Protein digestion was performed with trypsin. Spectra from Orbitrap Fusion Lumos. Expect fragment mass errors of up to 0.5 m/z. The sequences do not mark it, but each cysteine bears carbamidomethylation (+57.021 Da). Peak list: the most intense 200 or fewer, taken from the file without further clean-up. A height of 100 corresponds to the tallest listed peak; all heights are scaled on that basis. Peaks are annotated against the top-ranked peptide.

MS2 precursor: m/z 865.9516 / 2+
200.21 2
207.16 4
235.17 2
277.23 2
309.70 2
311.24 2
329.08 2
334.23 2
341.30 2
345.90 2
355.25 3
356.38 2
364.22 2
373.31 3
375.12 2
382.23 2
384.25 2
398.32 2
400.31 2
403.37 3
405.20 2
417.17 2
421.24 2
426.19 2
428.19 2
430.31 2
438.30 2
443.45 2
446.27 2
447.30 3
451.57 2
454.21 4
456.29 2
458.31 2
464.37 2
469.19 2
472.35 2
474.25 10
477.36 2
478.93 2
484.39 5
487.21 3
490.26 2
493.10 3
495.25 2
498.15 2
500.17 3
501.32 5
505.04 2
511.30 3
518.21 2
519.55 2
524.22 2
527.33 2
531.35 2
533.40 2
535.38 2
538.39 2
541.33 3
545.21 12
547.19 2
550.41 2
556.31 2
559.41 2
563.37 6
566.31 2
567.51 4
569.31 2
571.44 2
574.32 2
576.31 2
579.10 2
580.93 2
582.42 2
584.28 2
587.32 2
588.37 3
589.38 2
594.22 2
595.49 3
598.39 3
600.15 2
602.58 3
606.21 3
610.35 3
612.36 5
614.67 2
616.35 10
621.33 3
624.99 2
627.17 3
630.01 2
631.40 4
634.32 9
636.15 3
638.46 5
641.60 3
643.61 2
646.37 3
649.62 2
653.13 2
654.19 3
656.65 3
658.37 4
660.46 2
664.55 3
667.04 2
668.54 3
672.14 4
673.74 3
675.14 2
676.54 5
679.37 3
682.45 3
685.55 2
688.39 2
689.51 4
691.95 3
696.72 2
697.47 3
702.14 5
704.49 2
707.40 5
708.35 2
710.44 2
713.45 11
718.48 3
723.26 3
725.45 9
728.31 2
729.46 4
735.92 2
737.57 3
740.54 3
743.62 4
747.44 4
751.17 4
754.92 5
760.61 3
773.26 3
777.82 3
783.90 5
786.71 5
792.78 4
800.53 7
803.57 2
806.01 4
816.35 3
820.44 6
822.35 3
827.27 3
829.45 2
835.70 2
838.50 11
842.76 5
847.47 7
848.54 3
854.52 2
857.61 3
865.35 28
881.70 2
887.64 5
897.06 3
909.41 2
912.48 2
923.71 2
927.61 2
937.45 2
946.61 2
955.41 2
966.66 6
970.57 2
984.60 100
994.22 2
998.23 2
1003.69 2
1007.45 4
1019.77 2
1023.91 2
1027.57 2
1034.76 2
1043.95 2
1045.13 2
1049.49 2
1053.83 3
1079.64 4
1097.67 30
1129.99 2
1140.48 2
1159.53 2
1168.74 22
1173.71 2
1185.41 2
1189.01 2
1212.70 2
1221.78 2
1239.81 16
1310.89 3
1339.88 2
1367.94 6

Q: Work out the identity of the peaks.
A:
373.31,y_3
501.32,y_4
713.45,y_6
800.53,y_7
887.64,y_8
984.60,y_9
1097.67,y_10
1168.74,y_11
1239.81,y_12
1310.89,y_13
235.17,b_2
563.37,b_6
634.32,b_7
747.44,b_8
598.39,y_5-18
1079.64,y_10-18
1221.78,y_12-18
474.25,b_5-18
545.21,b_6-18
729.46,b_8-18
207.16,a_2
464.37,a_5
616.35,b_7-18 or y_5

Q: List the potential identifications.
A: SFEGAAALPSSPDQLIK (prob. 0.99)

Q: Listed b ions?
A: b2, b6, b7 and b8.